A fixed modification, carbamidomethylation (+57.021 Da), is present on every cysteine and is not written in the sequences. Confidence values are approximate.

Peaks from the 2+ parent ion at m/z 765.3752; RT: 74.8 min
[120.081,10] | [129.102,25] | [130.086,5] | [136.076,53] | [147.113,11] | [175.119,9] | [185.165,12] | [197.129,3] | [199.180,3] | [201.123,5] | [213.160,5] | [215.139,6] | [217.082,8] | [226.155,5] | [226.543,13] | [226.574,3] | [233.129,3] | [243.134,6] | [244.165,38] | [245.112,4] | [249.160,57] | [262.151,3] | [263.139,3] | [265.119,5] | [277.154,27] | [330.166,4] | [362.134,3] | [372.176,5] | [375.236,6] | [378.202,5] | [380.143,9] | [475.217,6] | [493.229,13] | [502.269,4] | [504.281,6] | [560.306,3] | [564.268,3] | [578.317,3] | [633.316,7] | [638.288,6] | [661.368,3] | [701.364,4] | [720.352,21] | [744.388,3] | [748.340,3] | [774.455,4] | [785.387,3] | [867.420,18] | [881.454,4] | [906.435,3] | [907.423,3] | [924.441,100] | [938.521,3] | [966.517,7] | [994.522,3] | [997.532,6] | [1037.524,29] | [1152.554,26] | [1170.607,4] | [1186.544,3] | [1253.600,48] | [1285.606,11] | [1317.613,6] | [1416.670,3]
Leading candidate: LYTDIGFSEELSR
Chance of being right: 0.99
PTMs: none | Chemical formula: C68H104N16O24 | Mass error: -3.3 ppm | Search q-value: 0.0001 | Observed mass: 1528.736 Da | Residues whose order the peaks leave open: none
Assignments:
y1 +R	175.119
y2 +S	262.151
y3 +L	375.236
y4 +E	504.281
y5 +E	633.316
y6 +S	720.352
y7 +F	867.420
y8 +G	924.441
y9 +I	1037.524
y10 +D	1152.554
y11 +T	1253.600
y12 +Y	1416.670
b2 +LY	277.154
b3 +T	378.202
b4 +D	493.229
y8-H2O	906.435
y8-NH3	907.423
b4-H2O	475.217
a2	249.160
int(LS)	201.123
int(EL-CO)	215.139
int(TD)	217.082
int(EL)	243.134
int(YT)	265.119
int(TDI)	330.166
int(YTD-H2O)	362.134
int(EEL)	372.176
int(YTD)	380.143
imm F	120.081
imm Y	136.076

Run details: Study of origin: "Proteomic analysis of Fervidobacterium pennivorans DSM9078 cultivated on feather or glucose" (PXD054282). Species sampled: Fervidobacterium pennivorans DSM 9078. The sample: strain: DSM 9078; genome: CP003260. The digest was prepared with trypsin. MS used: Orbitrap Exploris 480.